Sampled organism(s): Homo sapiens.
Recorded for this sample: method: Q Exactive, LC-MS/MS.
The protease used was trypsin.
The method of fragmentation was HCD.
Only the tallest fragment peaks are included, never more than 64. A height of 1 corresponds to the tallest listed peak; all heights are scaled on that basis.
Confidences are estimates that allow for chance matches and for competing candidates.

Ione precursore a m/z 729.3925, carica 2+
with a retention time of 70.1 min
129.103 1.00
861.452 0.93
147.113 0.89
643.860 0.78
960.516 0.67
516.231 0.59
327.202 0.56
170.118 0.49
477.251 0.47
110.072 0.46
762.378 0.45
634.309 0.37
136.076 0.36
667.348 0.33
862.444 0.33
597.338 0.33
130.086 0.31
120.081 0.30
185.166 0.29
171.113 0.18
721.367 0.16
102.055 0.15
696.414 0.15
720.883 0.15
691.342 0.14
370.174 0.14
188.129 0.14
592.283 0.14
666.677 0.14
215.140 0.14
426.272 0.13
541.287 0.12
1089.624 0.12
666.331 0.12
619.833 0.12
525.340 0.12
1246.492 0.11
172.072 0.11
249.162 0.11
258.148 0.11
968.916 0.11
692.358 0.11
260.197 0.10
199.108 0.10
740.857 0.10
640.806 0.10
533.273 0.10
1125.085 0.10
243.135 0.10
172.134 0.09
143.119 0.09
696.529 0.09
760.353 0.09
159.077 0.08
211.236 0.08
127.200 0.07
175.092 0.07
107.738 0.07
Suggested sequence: GNPTKVVAVDC[Carbamidomethyl]GIK
P(correct): 0.99
PTMs: carbamidomethylation on C11; Theoretical neutral mass: 1456.7708 Da; Precursor error: -0.2 ppm; Intensity explained: 56%; Backbone bonds with an ion: 10 of 13; Observed mass: 1456.770 Da; Order not fixed by the main ion series: G1-N2, P3-T4, C11-G12
Fragment matches: 147.113 -> y1 +K | 260.197 -> y2 +I | 477.251 -> y4 +C[Carbamidomethyl]G | 592.283 -> y5 +D | 691.342 -> y6 +V | 762.378 -> y7 +A | 861.452 -> y8 +V | 960.516 -> y9 +V | 643.860 -> y12^2 +PTK | 172.072 -> b2 +GN | 370.174 -> b4 +PT | 597.338 -> b6 +KV | 696.414 -> b7 +V | 129.103 -> y1-18 | 130.086 -> y1-17 | 692.358 -> y13-17^2 | 720.883 -> parent-17^2 | 143.119 -> internal-VA-28 | 171.113 -> internal-VA | 199.108 -> internal-PT | 327.202 -> internal-PTK | 426.272 -> internal-PTKV | 525.340 -> internal-PTKVV